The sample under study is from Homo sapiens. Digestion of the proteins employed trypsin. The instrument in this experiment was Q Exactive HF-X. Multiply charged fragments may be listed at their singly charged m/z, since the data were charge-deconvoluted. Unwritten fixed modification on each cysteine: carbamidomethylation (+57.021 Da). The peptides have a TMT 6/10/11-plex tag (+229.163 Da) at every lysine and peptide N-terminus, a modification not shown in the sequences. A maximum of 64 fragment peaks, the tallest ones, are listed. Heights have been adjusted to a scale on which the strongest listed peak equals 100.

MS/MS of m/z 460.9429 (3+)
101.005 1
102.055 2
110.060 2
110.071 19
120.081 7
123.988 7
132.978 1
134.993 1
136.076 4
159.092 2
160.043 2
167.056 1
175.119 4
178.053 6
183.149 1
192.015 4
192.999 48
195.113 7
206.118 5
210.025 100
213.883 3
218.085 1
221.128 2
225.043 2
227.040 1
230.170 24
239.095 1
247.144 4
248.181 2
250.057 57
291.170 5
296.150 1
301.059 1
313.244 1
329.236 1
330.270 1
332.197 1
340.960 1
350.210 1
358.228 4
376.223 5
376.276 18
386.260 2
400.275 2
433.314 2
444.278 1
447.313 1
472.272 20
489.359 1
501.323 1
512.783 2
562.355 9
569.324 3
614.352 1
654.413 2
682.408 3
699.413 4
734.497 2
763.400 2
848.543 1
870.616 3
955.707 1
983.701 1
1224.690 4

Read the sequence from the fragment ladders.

The precursor sits at m/z 460.9429 with charge 3+, so the neutral mass is 1379.807 Da.

In the y series, reading runs from the C-terminus and begins at water plus a proton (19.018):
y1 376.276: +357.258 = K(+229.16)
y2 562.355: +186.079 = W
y3 699.413: +137.058 = H
Going from the last y ion to the whole peptide (MH+): 681.40 = residues left unassigned

b series, reading in from the N-terminus, initial value a proton (1.007):
b1 358.228: +357.221 = Q with the terminal +229.16
b2 472.272: +114.044 = N
b3 569.324: +97.052 = P
b4 682.408: +113.084 = L/I
MH+ minus water minus the last b ion: 680.40 = residues left unassigned

Spectrum assigned to QNPIHWK (calc. 1379.808 Da). The mass differences alone cannot distinguish L from I.

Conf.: 98%
Peak annotations:
- 110.071: immonium H
- 159.092: immonium W
- 230.170: intact tag
- 350.210: y(3)²⁺
- 358.228: b(1)
- 376.276: y(1)
- 444.278: a(2)
- 472.272: b(2)
- 562.355: y(2)
- 569.324: b(3)
- 654.413: a(4)
- 682.408: b(4)
- 699.413: y(3)